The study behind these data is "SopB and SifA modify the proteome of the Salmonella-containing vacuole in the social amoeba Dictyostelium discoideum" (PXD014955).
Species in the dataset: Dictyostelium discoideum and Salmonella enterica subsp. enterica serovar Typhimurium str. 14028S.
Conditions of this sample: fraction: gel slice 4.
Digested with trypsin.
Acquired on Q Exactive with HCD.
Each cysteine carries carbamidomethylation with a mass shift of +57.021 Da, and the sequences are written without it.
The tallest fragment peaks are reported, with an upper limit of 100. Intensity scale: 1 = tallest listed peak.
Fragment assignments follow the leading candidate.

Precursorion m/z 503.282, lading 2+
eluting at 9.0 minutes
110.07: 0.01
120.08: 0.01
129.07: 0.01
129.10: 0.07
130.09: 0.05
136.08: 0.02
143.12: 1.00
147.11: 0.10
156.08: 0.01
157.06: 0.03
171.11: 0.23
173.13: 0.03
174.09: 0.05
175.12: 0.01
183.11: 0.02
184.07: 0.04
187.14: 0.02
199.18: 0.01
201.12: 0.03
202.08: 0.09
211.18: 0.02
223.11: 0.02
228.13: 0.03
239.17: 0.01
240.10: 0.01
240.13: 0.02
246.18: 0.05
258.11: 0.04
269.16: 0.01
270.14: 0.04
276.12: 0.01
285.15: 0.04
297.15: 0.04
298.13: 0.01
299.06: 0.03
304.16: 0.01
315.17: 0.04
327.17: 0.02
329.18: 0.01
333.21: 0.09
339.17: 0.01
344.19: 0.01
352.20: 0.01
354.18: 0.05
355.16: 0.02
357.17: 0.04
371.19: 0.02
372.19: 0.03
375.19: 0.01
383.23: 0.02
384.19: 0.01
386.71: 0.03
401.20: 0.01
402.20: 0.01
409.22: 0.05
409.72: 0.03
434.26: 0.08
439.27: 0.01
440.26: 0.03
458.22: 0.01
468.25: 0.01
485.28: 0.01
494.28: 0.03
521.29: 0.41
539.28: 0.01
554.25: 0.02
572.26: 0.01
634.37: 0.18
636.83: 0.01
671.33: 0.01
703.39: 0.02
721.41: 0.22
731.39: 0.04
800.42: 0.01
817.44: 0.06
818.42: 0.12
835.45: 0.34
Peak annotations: 147.11: y1+ +K, 246.18: y2+ +V, 333.21: y3+ +S, 434.26: y4+ +T, 521.29: y5+ +S, 634.37: y6+ +I, 721.41: y7+ +S, 835.45: y8+ +N, 171.11: b2+ +GL, 285.15: b3+ +N, 372.19: b4+ +S, 129.10: y1-H2O+, 130.09: y1-NH3+, 703.39: y7-H2O+, 352.20: y7-H2O++, 817.44: y8-H2O+, 818.42: y8-NH3+, 409.22: y8-H2O++, 409.72: y8-NH3++, 354.18: b4-H2O+, 355.16: b4-NH3+, 143.12: a2+, 344.19: a4+, 494.28: parent-H2O++, 173.13: int. SI-CO, 174.09: int. NS-CO, 183.11: int. SI-H2O, 184.07: int. NS-H2O, 201.12: int. SI, 202.08: int. NS, 228.13: int. LN, 258.11: int. STS-H2O, 276.12: int. STS, 297.15: int. LNS-H2O, 315.17: int. LNS, 375.19: int. STSV, 402.20: int. NSIS
Sequences that fit:
1) GLNSISTSVK (99%)
Mods: none | Molecular formula: C42H76N12O16 | Calculated mass: 1004.5502 Da | Intensity explained: 84% | Bonds covered: 8 of 9 | Species: Dictyostelium discoideum | Precursor neutral mass: 1004.549 Da | Order taken from the database: G1-L2